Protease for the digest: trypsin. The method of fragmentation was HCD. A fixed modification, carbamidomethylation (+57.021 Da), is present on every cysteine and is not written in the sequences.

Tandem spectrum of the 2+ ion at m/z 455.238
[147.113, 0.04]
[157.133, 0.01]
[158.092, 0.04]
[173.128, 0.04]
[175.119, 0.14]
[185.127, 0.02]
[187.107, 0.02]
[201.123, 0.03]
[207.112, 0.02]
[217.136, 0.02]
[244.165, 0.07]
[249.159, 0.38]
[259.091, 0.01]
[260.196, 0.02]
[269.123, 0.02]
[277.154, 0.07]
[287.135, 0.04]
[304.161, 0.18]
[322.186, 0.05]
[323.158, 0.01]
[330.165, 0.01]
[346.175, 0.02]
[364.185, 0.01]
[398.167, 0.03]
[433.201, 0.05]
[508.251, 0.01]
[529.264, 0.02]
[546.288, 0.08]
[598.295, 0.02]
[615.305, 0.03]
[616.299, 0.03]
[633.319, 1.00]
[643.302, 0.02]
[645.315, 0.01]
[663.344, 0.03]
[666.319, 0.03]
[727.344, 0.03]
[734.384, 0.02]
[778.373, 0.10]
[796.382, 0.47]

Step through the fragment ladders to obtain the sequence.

The neutral mass is 908.461 Da for the 2+ precursor at m/z 455.238.

y series, reading in from the C-terminus, initial value water plus a proton (19.018):
y1 175.119: +156.101 = R
y2 304.161: +129.042 = E
y3 433.201: +129.040 = E
y4 546.288: +113.087 = L/I
y5 633.319: +87.031 = S
y6 796.382: +163.063 = Y
Going from the last y ion to the whole peptide (MH+): 113.09 = L/I

b series | from N-terminus | start H+ (1.007):
b2 277.154: +276.147 = a gap that may be L/I + Y (this step gives no order)
b3 364.185: +87.031 = S

The matching sequence is IYSLEER, which has a calculated mass of 908.460 Da. These steps cannot tell L from I.

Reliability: good, 95%
Labelled peaks: 633.319 -> y5, 796.382 -> y6, 249.159 -> a2, 304.161 -> y2, 175.119 -> y1, 778.373 -> y6-18, 546.288 -> y4, 277.154 -> b2, 433.201 -> y3, 173.128 -> int(SL-28), 287.135 -> y2-17, 158.092 -> y1-17, 201.123 -> int(SL), 615.305 -> y5-18, 346.175 -> b3-18, 529.264 -> y4-17, 259.091 -> int(EE), 330.165 -> int(SLE), 364.185 -> b3